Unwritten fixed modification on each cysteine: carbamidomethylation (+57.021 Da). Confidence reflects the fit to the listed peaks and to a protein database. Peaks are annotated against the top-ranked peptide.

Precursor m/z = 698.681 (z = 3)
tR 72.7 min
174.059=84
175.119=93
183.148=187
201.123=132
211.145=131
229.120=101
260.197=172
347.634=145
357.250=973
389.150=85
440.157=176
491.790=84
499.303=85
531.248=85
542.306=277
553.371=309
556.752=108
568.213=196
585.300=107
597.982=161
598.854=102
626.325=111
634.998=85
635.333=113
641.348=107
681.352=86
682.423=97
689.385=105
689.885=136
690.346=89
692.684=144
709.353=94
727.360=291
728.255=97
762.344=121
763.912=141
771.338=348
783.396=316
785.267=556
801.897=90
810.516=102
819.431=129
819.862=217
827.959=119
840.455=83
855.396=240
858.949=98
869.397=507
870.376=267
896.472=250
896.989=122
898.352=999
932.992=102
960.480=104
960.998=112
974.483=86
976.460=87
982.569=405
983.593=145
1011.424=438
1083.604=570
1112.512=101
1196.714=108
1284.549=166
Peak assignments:
260.197,y2 +LK
357.250,y3 +P
553.371,y5 +PV
682.423,y6 +E
810.516,y7 +K
982.569,y9 +GD
491.790,y9++
1083.604,y10 +T
542.306,y10++
598.854,y11++ +I
763.912,y14++ +CGL
827.959,y15++ +Q
896.472,y16++ +H
597.982,y16+++
960.998,y17++ +E
174.059,b1 +(+42.01)-M
440.157,b3 +EH
568.213,b4 +Q
728.255,b5 +C
785.267,b6 +G
898.352,b7 +L
1011.424,b8 +I
556.752,b9++ +T
1284.549,b11 +GD
771.338,b13++ +KE
819.862,b14++ +P
869.397,b15++ +V
974.483,b17++ +PL
819.431,y15-NH3++
762.344,b13-H2O++
692.684,p-H2O+++
183.148,internal PL-CO
211.145,internal PL
Best candidate: (+42.01)-MEHQCGLITGDKEPVPLK
Probability correct: 99%
PTMs: acetylation on the N-terminus | Elemental formula: C90H148N24O29S2 | Explained intensity: 69% | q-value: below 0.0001 | Stretches of unproven order: G10-D11

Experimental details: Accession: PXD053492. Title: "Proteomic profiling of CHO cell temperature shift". Organism of origin: Cricetulus griseus. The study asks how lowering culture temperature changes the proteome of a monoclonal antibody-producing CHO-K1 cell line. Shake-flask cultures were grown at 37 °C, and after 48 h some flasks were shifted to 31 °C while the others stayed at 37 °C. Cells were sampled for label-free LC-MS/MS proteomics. The sample: strain: CHO-K1 (monoclonal antibody producing); material: cells; medium: SFM-II; treatment: 37 °C (no shift). Protease: trypsin. MS instrument: Orbitrap Eclipse | fragmentation: HCD.